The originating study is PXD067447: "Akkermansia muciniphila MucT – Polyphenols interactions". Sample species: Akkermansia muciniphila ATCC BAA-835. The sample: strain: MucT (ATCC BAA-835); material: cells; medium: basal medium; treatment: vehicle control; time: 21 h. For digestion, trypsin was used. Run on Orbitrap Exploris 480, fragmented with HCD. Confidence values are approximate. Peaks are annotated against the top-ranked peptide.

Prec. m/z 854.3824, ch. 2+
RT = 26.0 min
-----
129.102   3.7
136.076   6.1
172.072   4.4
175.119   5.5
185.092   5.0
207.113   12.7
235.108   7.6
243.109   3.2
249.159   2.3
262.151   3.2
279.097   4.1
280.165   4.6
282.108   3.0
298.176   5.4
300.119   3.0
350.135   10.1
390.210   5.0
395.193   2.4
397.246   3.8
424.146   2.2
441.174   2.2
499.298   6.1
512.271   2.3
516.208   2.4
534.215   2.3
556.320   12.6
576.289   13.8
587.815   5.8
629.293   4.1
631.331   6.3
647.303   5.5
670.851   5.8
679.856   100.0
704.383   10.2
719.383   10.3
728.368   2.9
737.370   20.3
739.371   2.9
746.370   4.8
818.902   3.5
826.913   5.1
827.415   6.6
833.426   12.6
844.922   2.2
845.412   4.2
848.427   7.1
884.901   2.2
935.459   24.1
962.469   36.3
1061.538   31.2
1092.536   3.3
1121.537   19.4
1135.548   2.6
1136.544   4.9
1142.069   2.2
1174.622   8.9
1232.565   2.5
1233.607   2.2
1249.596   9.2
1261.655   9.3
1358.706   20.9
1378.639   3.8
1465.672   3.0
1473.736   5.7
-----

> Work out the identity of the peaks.
y1 +R	175.119
y5	499.298
y6 +G	556.320
y7 +Y	719.383
y8 +E	848.427
y9 +S	935.459
y10 +W	1121.537
y11 +Q	1249.596
y12 +E	1378.639
y13 +S	1465.672
b2 +GN	172.072
b3 +A	243.109
y11-NH3	1232.565
b5-H2O	441.174
Y immonium	136.076

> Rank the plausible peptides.
* GNASEQWSEYGPGAVR (fairly confident, 90%)
Probably mixed in: AYDPSLVEEKWQSR [z=2] - b2 235.108, y2 262.151, b3 350.135, y3 390.210, b5 534.215, y4 576.289, b6 647.303, y5 704.383, b7 746.370, y6 833.426, y7 962.469, y8 1061.538, y9 1174.622, y10 1261.655, y11 1358.706, y12 1473.736